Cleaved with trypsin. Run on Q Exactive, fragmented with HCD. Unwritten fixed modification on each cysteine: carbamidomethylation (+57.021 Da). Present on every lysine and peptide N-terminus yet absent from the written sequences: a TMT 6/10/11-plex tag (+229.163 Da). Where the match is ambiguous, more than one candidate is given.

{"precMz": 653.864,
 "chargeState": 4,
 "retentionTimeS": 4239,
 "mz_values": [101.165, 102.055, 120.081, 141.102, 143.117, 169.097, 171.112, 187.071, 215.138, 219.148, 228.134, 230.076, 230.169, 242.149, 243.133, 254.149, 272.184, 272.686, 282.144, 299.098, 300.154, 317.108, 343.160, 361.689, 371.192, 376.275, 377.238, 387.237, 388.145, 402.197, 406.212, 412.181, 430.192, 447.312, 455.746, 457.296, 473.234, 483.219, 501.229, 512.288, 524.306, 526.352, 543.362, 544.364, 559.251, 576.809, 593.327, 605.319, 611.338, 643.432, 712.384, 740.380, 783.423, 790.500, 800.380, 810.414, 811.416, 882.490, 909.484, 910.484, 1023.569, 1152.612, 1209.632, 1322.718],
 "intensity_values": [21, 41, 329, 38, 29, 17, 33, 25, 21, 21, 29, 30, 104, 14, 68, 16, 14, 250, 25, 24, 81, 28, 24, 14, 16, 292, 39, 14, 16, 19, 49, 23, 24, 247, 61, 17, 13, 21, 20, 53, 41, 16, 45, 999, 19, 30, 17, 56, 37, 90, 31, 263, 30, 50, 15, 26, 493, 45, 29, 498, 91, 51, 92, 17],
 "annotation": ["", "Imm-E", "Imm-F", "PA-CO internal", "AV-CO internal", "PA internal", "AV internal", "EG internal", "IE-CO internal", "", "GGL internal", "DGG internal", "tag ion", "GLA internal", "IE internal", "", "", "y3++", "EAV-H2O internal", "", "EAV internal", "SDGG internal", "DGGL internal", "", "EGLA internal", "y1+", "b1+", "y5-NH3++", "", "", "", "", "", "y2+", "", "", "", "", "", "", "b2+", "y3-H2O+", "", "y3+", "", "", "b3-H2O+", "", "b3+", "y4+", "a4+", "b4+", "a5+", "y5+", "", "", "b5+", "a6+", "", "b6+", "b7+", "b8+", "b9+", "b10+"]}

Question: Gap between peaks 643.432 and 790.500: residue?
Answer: gap=147.068; residue=phenylalanine (F); residue mass=147.068

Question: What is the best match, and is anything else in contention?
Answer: FFSEAVIEGLASDGGLFVPAK (0.99)

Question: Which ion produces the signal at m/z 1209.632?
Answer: The peak at m/z 1209.632 belongs to b9+, i.e. the first 9 residues (FFSEAVIEG), charge 1+.

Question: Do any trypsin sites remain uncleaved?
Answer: No site was missed.

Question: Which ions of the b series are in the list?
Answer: b1, b2, b3, b4, b5, b6, b7, b8, b9 and b10.